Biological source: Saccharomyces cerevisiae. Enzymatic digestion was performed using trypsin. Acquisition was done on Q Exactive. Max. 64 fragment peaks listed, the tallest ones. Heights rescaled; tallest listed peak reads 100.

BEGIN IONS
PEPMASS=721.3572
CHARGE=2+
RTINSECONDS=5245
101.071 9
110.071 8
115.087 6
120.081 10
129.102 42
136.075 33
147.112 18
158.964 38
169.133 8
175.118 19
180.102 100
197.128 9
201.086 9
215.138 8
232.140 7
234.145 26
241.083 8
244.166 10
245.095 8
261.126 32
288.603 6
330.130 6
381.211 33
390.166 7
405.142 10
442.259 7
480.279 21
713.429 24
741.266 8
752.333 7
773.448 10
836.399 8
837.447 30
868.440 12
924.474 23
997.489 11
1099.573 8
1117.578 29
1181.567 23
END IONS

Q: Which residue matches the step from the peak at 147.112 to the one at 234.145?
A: A residue mass of 87.032, that of serine (S), matches the observed gap of 87.033.

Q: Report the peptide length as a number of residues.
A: Residues: 12.

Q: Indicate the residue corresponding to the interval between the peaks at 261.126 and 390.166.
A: For a gap of 129.040, the match is glutamate (E), with residue mass 129.043.

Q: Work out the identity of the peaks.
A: 101.071 Imm-Q | 120.081 Imm-F | 129.102 y1-H2O | 147.112 y1 | 197.128 b2-CH4SO | 234.145 y2 | 261.126 b2 | 381.211 y3 | 390.166 b3 | 405.142 internal M[Oxidation]EQ | 480.279 y4 | 773.448 y7-CH4SO | 837.447 y7 | 924.474 y8 | 1117.578 y10-CH4SO | 1181.567 y10

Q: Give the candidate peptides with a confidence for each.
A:
1. IM[Oxidation]EQSPM[Oxidation]IVFSK (confident)

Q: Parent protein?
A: Monothiol glutaredoxin-7 (GRX7, P38068), residues 94 to 105.

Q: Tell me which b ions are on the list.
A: b2 and b3.

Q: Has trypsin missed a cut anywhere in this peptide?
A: No missed cleavages.

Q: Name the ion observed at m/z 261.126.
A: Identity of m/z 261.126: b2 - the first 2 residues (IM), charge 1+.